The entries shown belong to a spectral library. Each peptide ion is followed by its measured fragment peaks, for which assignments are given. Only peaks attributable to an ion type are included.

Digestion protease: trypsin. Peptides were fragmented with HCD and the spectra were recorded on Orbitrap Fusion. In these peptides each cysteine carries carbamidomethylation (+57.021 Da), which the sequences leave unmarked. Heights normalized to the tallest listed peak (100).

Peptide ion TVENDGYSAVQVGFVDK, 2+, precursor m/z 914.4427
[147.112,32] = y(1)
[173.128,100] = a(2)
[183.112,12] = b(2)-H2O
[201.123,52] = b(2)
[240.134,11] = internal SAV-H2O
[258.144,13] = internal SAV
[262.139,25] = y(2)
[299.171,10] = internal AVQ
[341.109,12] = internal END-H2O
[359.119,13] = internal END
[361.208,15] = y(3)
[565.298,40] = y(5)
[664.366,33] = y(6)
[792.424,19] = y(7)
[891.493,17] = y(8)
[962.524,17] = y(9)
[1049.560,40] = y(10)
[1269.638,20] = y(12)
[1384.671,15] = y(13)
[1498.706,10] = y(14)
[1627.750,11] = y(15)
Estimated confidence: near certain, 99%

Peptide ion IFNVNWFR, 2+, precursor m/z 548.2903
[120.081,75] = imm(F)
[159.091,8] = imm(W)
[175.119,16] = y(1)
[186.123,8] = internal NV-CO
[214.118,4] = internal NV
[233.164,72] = a(2)
[261.159,22] = b(2)
[262.118,11] = internal FN
[322.187,8] = y(2)
[375.202,15] = b(3)
[508.266,9] = y(3)
[622.308,34] = y(4)
[721.376,28] = y(5)
[818.394,9] = y(6)-NH3
[835.418,100] = y(6)
[965.458,7] = y(7)-NH3
[982.484,40] = y(7)
Estimated confidence: near certain, 99%

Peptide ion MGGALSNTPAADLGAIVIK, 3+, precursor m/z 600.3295
[147.113,43] = y(1)
[189.069,18] = b(2)
[240.134,16] = internal PAA
[242.150,24] = internal GAL
[246.090,18] = b(3)
[260.196,39] = y(2)
[289.133,17] = a(4)
[299.171,16] = internal GGAL
[317.127,35] = b(4)
[341.218,33] = internal GAIV
[355.161,47] = internal PAAD
[359.265,33] = y(3)
[402.216,14] = a(5)
[430.211,23] = b(5)
[534.325,71] = y(11)++
[543.385,15] = y(5)
[614.259,15] = b(7)-NH3
[713.490,45] = y(7)
[714.324,31] = b(8)-H2O
[715.312,35] = b(8)-NH3
[732.335,33] = b(8)
[828.515,61] = y(8)
[899.552,65] = y(9)
[970.589,40] = y(10)
[1067.641,100] = y(11)
[1086.483,28] = b(12)
Estimated confidence: near certain, 99%